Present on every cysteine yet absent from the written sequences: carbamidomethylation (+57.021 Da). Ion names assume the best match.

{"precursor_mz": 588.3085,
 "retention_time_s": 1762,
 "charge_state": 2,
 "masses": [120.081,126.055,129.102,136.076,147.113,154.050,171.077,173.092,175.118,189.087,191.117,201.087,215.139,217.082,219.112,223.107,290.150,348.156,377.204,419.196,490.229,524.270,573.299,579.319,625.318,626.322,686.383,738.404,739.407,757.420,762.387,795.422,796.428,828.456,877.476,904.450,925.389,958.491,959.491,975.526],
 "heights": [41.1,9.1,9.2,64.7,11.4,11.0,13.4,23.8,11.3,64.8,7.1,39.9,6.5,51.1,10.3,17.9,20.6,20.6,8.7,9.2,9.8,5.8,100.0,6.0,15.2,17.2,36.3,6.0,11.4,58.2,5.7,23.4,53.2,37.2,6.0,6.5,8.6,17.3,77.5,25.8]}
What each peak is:
m/z 175.118: y1
m/z 573.299: y5
m/z 686.383: y6
m/z 757.420: y7
m/z 828.456: y8
m/z 975.526: y9
m/z 201.087: b2
m/z 348.156: b3
m/z 419.196: b4
m/z 490.229: b5
m/z 739.407: y7-H2O
m/z 958.491: y9-NH3
m/z 173.092: a2
m/z 191.117: internal-FA-CO
m/z 219.112: internal-FA
m/z 290.150: internal-FAA
m/z 120.081: imm. F
Shortlist:
#1 AEFAALPETAR, probability 0.99
Mods: none | Cleavages seen: 6 of 10 | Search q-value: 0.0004 | Measured neutral mass: 1174.602 Da | Order not fixed by the main ion series: A1-E2, P7-A10

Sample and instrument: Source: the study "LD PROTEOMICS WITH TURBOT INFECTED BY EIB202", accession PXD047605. Species sampled: Scophthalmus maximus. Liver homogenised in sucrose buffer, lipid droplets purified by ultracentrifugation and washing, proteins extracted; 4D label-free LC-MS/MS on Q Exactive HF. Protease used: trypsin. Tandem mass spectra were obtained on Q Exactive HF by means of HCD fragmentation.